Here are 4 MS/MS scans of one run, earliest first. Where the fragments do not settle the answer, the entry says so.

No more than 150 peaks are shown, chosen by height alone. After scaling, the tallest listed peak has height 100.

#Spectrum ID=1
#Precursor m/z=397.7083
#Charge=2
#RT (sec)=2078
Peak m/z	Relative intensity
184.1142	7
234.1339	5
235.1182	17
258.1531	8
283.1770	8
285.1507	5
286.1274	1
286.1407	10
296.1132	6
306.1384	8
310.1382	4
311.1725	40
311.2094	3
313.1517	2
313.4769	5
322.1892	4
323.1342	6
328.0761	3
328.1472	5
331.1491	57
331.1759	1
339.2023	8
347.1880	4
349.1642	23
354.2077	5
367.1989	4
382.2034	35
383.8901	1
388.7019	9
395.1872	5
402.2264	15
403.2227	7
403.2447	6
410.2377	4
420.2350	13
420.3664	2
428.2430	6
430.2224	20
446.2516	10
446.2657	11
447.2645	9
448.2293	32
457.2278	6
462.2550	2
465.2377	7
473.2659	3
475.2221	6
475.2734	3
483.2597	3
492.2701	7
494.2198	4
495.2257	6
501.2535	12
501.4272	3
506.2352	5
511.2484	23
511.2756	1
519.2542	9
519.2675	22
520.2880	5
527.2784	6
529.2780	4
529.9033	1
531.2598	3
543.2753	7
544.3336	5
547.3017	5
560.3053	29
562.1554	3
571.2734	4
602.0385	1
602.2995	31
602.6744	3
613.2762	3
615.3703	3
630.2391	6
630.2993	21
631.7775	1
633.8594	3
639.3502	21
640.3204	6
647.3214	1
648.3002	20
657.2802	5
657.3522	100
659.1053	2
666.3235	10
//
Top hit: KM(ox)ATAEK
Conf.: doubtful, 30%
Close rivals: none in contention
Matched peaks:
| m/z | ion |
|---|---|
| 283.1770 | b3-CH4SO |
| 347.1880 | y3 |
| 388.7019 | p-H2O^2 |
| 430.2224 | y4-H2O |
| 448.2293 | b4 |
| 501.2535 | b5-H2O |
| 519.2542 | b5 |
| 519.2675 | y5 |
| 630.2993 | b6-H2O |
| 648.3002 | b6 |
| 666.3235 | y6 |

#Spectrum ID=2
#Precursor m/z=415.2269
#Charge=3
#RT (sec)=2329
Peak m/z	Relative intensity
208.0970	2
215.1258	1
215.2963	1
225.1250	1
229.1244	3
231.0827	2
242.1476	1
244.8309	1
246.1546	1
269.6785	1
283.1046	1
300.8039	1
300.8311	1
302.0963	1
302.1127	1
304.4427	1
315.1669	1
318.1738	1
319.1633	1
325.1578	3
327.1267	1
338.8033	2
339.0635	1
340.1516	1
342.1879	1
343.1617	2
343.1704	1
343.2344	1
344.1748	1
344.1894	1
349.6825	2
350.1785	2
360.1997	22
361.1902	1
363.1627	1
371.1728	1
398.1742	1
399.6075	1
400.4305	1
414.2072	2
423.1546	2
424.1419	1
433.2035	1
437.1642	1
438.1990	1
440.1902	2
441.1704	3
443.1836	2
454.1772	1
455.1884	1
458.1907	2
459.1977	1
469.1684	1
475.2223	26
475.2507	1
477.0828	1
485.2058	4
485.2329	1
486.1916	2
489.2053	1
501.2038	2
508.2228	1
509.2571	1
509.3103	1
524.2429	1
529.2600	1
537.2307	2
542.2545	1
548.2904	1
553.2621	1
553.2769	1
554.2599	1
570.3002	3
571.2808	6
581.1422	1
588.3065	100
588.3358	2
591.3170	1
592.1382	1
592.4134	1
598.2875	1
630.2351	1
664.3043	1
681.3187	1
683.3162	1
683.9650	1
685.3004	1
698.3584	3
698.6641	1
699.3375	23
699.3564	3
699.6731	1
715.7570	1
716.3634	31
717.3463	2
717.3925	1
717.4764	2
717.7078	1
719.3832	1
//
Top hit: unassigned

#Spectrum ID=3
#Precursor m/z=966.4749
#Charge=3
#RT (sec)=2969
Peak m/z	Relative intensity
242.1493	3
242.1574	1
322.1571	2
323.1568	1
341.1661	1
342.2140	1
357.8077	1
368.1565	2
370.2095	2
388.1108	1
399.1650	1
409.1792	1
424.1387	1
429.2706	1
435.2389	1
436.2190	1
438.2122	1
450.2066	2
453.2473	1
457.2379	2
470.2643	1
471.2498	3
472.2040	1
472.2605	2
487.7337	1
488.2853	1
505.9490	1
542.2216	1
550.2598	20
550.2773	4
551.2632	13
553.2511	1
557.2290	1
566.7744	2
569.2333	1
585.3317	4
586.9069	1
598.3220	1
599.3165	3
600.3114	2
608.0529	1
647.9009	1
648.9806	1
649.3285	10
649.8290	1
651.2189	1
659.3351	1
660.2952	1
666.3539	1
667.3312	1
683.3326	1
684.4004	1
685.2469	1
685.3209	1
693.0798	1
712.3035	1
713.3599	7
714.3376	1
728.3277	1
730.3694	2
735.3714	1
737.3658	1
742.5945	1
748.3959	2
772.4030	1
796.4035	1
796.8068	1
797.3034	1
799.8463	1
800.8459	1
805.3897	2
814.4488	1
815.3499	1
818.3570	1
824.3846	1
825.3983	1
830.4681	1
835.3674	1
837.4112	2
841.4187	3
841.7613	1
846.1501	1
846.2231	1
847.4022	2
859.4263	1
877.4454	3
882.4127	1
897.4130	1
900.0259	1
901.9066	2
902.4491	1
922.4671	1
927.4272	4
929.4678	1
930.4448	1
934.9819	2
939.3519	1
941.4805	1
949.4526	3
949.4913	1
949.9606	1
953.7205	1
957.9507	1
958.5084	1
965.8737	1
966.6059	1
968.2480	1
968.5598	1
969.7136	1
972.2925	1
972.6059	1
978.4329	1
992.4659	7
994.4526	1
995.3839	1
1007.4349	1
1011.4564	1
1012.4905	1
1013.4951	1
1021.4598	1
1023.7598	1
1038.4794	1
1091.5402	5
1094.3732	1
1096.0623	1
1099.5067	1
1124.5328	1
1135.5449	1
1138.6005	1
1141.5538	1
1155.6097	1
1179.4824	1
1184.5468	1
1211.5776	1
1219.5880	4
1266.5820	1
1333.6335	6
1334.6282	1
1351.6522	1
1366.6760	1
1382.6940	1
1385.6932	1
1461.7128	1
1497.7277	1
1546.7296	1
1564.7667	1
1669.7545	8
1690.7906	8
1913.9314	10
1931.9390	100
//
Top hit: not identified

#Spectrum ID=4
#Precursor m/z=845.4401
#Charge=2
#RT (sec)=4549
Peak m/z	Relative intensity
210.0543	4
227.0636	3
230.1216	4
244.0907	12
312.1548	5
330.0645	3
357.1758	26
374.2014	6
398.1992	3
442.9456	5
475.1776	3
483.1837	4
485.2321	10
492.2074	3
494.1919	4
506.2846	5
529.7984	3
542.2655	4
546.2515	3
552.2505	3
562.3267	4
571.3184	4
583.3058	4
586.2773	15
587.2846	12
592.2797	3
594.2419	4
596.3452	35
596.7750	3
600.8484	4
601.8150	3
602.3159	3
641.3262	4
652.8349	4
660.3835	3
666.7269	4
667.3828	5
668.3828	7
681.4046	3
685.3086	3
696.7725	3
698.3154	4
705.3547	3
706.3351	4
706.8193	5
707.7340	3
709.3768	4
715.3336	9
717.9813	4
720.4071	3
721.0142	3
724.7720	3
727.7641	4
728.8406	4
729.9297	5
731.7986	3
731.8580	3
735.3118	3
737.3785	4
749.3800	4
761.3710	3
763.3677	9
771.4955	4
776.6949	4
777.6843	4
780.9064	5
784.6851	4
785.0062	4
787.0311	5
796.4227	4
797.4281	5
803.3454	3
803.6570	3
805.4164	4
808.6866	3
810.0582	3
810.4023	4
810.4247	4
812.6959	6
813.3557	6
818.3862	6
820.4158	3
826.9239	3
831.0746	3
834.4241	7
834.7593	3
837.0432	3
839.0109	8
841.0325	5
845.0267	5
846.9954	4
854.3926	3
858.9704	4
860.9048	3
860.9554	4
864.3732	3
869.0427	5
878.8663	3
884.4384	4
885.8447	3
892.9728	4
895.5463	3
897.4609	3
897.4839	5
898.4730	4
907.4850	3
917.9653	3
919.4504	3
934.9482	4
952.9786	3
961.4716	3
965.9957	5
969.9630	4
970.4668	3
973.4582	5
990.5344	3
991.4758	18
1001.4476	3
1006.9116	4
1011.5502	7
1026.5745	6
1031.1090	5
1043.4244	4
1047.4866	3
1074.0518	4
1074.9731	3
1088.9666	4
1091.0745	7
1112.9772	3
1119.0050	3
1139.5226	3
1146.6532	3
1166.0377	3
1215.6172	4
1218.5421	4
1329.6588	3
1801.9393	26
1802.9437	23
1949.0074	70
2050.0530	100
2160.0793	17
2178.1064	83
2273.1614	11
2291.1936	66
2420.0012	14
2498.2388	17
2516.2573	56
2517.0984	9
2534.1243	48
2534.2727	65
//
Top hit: no reliable match

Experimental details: The sample was taken from Bos taurus. Proteolysis was carried out with trypsin. Recorded on timsTOF Pro.